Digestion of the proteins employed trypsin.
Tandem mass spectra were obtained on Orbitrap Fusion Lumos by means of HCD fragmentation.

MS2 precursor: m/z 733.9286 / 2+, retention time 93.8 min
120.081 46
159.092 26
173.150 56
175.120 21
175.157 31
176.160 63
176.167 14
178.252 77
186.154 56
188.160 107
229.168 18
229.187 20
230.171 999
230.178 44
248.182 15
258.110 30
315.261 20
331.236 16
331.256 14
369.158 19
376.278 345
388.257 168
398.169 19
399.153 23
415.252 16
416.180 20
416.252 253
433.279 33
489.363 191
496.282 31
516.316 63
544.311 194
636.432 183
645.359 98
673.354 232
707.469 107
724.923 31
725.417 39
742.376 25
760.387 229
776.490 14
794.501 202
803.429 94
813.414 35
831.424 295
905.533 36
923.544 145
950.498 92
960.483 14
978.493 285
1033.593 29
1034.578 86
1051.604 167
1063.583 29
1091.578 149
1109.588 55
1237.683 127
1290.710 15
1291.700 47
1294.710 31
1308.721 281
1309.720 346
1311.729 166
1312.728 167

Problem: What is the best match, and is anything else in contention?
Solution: (tmt)-WQESAFLK(tmt) [very high]

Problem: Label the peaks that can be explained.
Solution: {"y1": 376.278, "y2": 489.363, "y3": 636.432, "y4": 707.469, "y5": 794.501, "y6": 923.544, "y7": 1051.604, "b1": 416.252, "b2": 544.311, "b3": 673.354, "b4": 760.387, "b5": 831.424, "b6": 978.493, "b7": 1091.578, "y5-H2O": 776.490, "y6-H2O": 905.533, "y7-H2O": 1033.593, "y7-NH3": 1034.578, "b4-H2O": 742.376, "b5-H2O": 813.414, "b6-H2O": 960.483, "a1": 388.257, "a2": 516.316, "a3": 645.359, "a5": 803.429, "a6": 950.498, "a7": 1063.583, "p-H2O^2": 724.923, "p-NH3^2": 725.417, "internal-QE": 258.110, "internal-QESA": 416.180, "immonium F": 120.081, "immonium W": 159.092, "intact tag": 230.171}

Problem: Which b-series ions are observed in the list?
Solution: b1, b2, b3, b4, b5, b6 and b7.